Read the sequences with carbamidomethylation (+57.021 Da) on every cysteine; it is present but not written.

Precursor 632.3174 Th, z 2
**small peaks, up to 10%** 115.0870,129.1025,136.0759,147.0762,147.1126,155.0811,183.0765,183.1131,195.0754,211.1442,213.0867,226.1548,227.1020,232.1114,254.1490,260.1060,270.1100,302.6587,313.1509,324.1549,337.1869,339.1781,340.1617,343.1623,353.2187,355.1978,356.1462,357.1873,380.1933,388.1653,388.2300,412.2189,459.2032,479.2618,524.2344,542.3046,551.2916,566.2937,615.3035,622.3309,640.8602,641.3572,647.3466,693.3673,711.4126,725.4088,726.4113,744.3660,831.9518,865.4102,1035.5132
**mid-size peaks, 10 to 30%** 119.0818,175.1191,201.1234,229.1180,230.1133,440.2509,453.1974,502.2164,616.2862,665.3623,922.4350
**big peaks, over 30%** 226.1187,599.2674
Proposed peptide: EVLGGDAAYAAAR, very likely
Monoisotopic mass: 1262.6255 Da; Intensity explained: 17%; Bonds covered: 8 of 12; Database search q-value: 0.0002; Measured neutral mass: 1262.620 Da
Marked peaks: [(201.1234, "a2"), (175.1191, "y1"), (922.4350, "y10"), (229.1180, "b2"), (1035.5132, "y11"), (693.3673, "y7"), (865.4102, "y9"), (551.2916, "y5"), (622.3309, "y6"), (136.0759, "Imm-Y"), (388.2300, "y4")]

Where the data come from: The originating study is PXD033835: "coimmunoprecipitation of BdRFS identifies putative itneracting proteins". The biological source of the sample is Brachypodium distachyon. Sample conditions: material: leaf; health: healthy; extract: co-immunoprecipitation eluate, in-gel trypsin digest. The proteins had been digested by trypsin. Peptides were fragmented with HCD and the spectra were recorded on Q Exactive HF.